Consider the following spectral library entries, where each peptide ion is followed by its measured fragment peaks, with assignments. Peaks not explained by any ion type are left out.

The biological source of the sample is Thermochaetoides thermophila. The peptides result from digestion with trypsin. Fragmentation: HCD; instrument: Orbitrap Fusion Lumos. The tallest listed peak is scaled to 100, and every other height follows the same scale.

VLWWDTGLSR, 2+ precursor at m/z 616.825
185.1645: 44 [a2],
213.1591: 24 [b2],
399.2364: 15 [b3],
432.2555: 14 [y4],
502.2351: 13 [y8-NH3^2],
533.3049: 53 [y5],
648.3313: 71 [y6],
834.4099: 95 [y7],
1020.4884: 100 [y8]
Confidence in the match: 99%

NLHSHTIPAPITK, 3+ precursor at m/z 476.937
183.1492: 8 [internal IP-CO],
200.1394: 26 [a2],
211.1442: 7 [internal IP],
225.0983: 10 [internal HS],
230.1502: 5 [y2-H2O],
248.1605: 23 [y2],
266.1496: 7 [internal PAP],
295.1459: 10 [b5^2],
312.1920: 9 [internal TIP],
313.6974: 22 [y6^2],
336.6643: 23 [b6-H2O^2],
345.6695: 27 [b6^2],
347.1832: 5 [b3-H2O],
365.1934: 6 [b3],
379.2344: 8 [internal IPAP],
458.2973: 66 [y4],
480.2824: 6 [y9-H2O^2],
529.3347: 12 [y5],
589.2846: 10 [b5],
601.3383: 5 [y11^2],
626.3870: 100 [y6],
672.3211: 23 [b6-H2O],
690.3313: 22 [b6],
739.4708: 5 [y7],
785.4050: 5 [b7-H2O],
803.4153: 6 [b7]
Confidence in the match: 99%